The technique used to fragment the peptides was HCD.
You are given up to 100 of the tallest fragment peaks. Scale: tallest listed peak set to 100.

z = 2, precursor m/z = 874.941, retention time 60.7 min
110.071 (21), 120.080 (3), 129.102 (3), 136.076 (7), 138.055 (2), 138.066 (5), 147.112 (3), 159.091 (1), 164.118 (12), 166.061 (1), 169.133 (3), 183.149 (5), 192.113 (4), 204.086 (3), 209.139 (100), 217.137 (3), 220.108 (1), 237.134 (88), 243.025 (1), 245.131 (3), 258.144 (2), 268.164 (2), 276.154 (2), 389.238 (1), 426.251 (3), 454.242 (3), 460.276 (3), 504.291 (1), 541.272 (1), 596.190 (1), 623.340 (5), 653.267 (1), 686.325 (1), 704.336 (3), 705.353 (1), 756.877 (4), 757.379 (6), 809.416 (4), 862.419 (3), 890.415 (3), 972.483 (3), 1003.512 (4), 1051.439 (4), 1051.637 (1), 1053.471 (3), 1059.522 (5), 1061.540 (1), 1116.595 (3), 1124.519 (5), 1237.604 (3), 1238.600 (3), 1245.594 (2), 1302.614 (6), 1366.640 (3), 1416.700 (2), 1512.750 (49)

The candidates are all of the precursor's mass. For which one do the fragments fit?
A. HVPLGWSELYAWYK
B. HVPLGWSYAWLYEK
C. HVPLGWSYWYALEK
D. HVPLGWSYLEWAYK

Final answer: C, HVPLGWSYWYALEK. Matched fragment ions of the b and y series: 9 for A, 11 for B, 14 for C and 10 for D.

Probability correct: 99%
Identified fragments:
  110.071 Imm-H
  129.102 y1-H2O
  136.076 Imm-Y
  147.112 y1
  159.091 Imm-W
  209.139 a2
  237.134 b2
  258.144 y2-H2O
  268.164 int(PLG)
  276.154 y2
  389.238 y3
  454.242 int(PLGW)
  460.276 y4
  504.291 b5
  541.272 int(PLGWS)
  623.340 y5
  704.336 int(PLGWSY)
  756.877 y12 2+
  757.379 y12 2+ iso1
  809.416 y6
  972.483 y7
  1059.522 y8
  1245.594 y9
  1302.614 y10
  1512.750 y12